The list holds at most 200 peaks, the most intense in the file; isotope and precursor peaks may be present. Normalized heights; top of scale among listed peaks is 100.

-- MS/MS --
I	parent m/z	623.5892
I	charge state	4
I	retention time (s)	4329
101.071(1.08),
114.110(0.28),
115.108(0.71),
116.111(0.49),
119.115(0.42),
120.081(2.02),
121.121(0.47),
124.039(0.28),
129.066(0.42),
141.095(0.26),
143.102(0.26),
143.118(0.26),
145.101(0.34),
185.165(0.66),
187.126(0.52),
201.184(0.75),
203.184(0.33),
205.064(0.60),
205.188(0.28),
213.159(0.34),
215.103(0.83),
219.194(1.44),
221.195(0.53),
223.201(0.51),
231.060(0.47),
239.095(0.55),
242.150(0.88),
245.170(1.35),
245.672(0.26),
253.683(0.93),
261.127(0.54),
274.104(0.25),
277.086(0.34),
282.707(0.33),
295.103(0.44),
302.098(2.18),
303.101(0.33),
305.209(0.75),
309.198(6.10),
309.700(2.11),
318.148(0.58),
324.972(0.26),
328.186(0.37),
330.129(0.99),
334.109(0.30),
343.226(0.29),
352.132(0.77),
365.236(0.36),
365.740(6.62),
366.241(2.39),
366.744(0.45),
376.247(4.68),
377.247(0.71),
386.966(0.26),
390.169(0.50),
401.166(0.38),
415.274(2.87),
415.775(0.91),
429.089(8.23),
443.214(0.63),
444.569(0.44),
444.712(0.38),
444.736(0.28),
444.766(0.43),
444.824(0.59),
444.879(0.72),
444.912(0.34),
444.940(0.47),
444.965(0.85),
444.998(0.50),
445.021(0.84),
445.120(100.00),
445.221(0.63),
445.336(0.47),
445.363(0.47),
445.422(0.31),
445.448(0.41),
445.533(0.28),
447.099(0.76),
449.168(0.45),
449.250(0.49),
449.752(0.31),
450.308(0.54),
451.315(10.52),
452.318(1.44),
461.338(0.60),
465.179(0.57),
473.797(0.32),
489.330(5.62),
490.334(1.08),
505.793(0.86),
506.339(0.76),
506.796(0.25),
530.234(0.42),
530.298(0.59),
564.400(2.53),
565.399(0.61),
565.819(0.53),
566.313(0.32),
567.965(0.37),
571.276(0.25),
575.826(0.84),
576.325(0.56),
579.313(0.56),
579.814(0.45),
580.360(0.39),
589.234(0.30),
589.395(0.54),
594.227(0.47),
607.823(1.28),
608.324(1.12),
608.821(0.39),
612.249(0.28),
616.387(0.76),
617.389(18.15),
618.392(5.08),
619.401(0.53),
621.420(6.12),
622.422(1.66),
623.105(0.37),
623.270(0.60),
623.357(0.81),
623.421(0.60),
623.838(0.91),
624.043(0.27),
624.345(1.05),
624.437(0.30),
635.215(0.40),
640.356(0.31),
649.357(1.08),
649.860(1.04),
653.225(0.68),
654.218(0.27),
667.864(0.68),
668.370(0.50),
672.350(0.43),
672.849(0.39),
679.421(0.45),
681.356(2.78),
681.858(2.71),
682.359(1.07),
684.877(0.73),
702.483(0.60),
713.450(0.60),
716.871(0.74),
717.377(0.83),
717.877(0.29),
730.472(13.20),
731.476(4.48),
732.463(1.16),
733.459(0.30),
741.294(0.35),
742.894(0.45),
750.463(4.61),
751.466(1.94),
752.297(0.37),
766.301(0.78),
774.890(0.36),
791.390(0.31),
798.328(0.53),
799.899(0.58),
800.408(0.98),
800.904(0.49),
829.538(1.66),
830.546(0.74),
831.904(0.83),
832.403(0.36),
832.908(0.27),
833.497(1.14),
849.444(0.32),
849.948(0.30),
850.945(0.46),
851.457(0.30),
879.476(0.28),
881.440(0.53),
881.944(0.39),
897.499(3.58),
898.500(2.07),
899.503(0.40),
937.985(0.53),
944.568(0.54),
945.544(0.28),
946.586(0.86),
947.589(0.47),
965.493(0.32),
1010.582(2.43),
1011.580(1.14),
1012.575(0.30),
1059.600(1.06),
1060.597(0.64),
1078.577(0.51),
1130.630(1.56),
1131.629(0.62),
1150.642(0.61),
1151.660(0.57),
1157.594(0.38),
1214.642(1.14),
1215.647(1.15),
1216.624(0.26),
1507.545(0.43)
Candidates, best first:
1) [iTRAQ8plex]-ALQLVDDAFGM[Oxidation]LM[Oxidation]EGLK[iTRAQ8plex] (confidence 0.99)
PTMs: an iTRAQ 8-plex tag on the N-terminus, oxidation on M11, oxidation on M13 and an iTRAQ 8-plex tag on K17 | Chemical formula: C96[13C]14H183N25[15N]2O33S2 | Theoretical neutral mass: 2490.3323 Da | Precursor error: -1.9 ppm | Matched intensity: 45% | Cleavages seen: 16 of 16
Fragment annotation:
101.071: imm(Q)
114.110: tag reporter
115.108: tag reporter
116.111: tag reporter
119.115: tag reporter
121.121: tag reporter
282.707: y2++
302.098: internal DDA
303.101: internal DDA isotope
305.209: whole tag
318.148: internal GM[Oxidation]L
328.186: internal LVD
330.129: internal VDD
334.109: internal M[Oxidation]EG
352.132: internal FGM[Oxidation]
376.247: b1
377.247: b1 isotope
390.169: internal LM[Oxidation]E
401.166: internal VDDA
443.214: internal LVDD
449.168: internal DDAF
449.250: y5++
449.752: y5++ isotope
451.315: y1
452.318: y1 isotope
461.338: a2
465.179: internal GM[Oxidation]LM[Oxidation]
473.797: y6-CH4SO++
489.330: b2
490.334: b2 isotope
505.793: y6++
564.400: y2
565.399: y2 isotope
575.826: y8-CH4SO++
576.325: y8-CH4SO++ isotope
579.313: y7++
579.814: y7++ isotope
589.395: a3
607.823: y8++
608.324: y8++ isotope
608.821: y8++ 2nd isotope
617.389: b3
618.392: b3 isotope
619.401: b3 2nd isotope
621.420: y3
622.422: y3 isotope
649.357: y9-CH4SO++
649.860: y9-CH4SO++ isotope
672.350: y9-H2O++
672.849: y9-H2O++ isotope
681.356: y9++
681.858: y9++ isotope
682.359: y9++ 2nd isotope
684.877: y10-CH4SO++
702.483: a4
713.450: b4-NH3
716.871: y10++
717.377: y10++ isotope
717.877: y10++ 2nd isotope
730.472: b4
731.476: b4 isotope
750.463: y4
751.466: y4 isotope
799.899: y12-CH4SO++
800.408: y12-CH4SO++ isotope
800.904: y12-CH4SO++ 2nd isotope
829.538: b5
830.546: b5 isotope
831.904: y12++
832.403: y12++ isotope
832.908: y12++ 2nd isotope
833.497: y5-CH4SO
849.444: y13-CH4SO++
849.948: y13-CH4SO++ isotope
881.440: y13++
881.944: y13++ isotope
897.499: y5
898.500: y5 isotope
899.503: y5 2nd isotope
937.985: y14++
944.568: b6
946.586: y6-CH4SO
947.589: y6-CH4SO isotope
1010.582: y6
1011.580: y6 isotope
1012.575: y6 2nd isotope
1059.600: b7
1060.597: b7 isotope
1130.630: b8
1131.629: b8 isotope
1150.642: y8-CH4SO
1151.660: y8-CH4SO isotope
1214.642: y8
1215.647: y8 isotope

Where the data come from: In terms of species, the sample is from Rattus rattus. Recorded for this sample: material: INS-1E insulinoma cells; strain: INS-1E. The peptides come from proteins digested with trypsin. Instrument = LTQ Orbitrap Velos; fragmentation = HCD.